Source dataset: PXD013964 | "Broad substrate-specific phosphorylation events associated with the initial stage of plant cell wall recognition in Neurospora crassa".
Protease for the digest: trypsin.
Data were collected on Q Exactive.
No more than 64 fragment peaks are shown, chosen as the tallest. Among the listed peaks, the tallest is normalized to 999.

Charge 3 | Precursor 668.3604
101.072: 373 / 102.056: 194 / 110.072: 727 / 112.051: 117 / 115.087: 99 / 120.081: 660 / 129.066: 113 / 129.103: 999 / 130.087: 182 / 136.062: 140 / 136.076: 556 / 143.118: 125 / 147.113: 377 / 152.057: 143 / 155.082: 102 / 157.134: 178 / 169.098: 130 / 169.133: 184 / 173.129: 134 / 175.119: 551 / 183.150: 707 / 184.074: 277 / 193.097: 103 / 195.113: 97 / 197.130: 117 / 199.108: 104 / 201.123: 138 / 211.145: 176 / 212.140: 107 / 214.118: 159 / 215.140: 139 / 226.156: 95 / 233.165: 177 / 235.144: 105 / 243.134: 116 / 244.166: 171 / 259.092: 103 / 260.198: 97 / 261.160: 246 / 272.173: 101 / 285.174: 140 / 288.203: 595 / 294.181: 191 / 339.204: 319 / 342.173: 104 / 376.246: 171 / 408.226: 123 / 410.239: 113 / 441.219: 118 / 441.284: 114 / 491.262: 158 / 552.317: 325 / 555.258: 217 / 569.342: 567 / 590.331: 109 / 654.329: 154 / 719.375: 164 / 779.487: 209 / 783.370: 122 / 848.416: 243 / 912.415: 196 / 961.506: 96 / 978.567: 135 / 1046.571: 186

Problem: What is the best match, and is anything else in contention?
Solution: KVNVQPIQAIEEVNM[Oxidation]FK
Match probability: 99%

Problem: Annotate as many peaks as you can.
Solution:
147.113,y1
294.181,y2
441.219,y3
555.258,y4
654.329,y5
783.370,y6
912.415,y7
441.284,b4
569.342,b5
285.174,b5^2+
779.487,b7
978.567,b9
129.103,y1-H2O
130.087,y1-NH3
491.262,y4-CH4SO
590.331,y5-CH4SO
719.375,y6-CH4SO
848.416,y7-CH4SO
961.506,y8-CH4SO
211.145,b2-NH3
212.140,b4-H2O^2+
552.317,b5-NH3
339.204,internal QPI
410.239,internal PIQA
101.072,Q immonium
102.056,E immonium
120.081,F immonium

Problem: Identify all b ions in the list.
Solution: b4, b5, b7 and b9.